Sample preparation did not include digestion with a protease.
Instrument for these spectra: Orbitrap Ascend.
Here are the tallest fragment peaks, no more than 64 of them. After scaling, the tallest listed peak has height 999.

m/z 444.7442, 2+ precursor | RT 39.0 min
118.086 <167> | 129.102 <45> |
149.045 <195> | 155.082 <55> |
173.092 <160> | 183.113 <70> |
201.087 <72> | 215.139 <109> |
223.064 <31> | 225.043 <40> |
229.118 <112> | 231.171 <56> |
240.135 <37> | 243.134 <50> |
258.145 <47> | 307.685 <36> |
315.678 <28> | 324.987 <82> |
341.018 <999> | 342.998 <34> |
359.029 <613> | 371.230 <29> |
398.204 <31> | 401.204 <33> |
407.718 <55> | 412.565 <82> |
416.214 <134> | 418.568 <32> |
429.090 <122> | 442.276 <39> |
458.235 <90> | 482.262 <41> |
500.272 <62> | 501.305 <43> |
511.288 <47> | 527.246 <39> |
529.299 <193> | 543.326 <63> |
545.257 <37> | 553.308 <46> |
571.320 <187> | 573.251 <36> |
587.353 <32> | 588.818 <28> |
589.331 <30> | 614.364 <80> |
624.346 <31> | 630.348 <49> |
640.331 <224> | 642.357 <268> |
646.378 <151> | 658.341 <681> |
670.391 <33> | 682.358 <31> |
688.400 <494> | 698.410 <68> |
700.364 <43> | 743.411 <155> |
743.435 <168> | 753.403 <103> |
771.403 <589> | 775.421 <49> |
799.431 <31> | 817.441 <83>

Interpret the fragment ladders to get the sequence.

The precursor m/z of 444.7442 at charge 2+ translates to a neutral mass of 887.474 Da.

The y ladder begins at 19.018 (water plus a proton) and is read from the C-terminus:
y1 118.086: +99.068 = V
y ion 587.353: +469.267 = an unread stretch
y ion 688.400: +101.047 = T
y ion 817.441: +129.041 = E
What is left from the last y ion to MH+: 71.04 = A

The b ions, taken from the N-terminus, build up from a proton (1.007):
b2 201.087: +200.080 = perhaps A + E, or C + P (order unknown)
b4 458.235: +257.148 = perhaps E + K, or R + T (order unknown)
b5 571.320: +113.085 = L/I
b6 642.357: +71.037 = A
b7 771.403: +129.046 = E
From the final b ion to the whole peptide (MH+ minus water): 99.07 = V

Across the two ladders, b 458.235 to the complement of y 587.353: 156.10 = R

AETRLAEV, calculated mass 887.471 Da, is the peptide that was matched. The mass differences alone cannot distinguish L from I.

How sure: 99%
Fragment annotation: 771.40 is b7; 688.40 is y6; 642.36 is b6; 571.32 is b5; 118.09 is y1; 173.09 is a2; 229.12 is y2-H2O; 458.24 is b4; 817.44 is y7; 614.36 is a6; 201.09 is b2; 543.33 is a5; 553.31 is b5-H2O; 442.28 is internal TRLA; 670.39 is y6-H2O; 587.35 is y5; 799.43 is y7-H2O; 624.35 is b6-H2O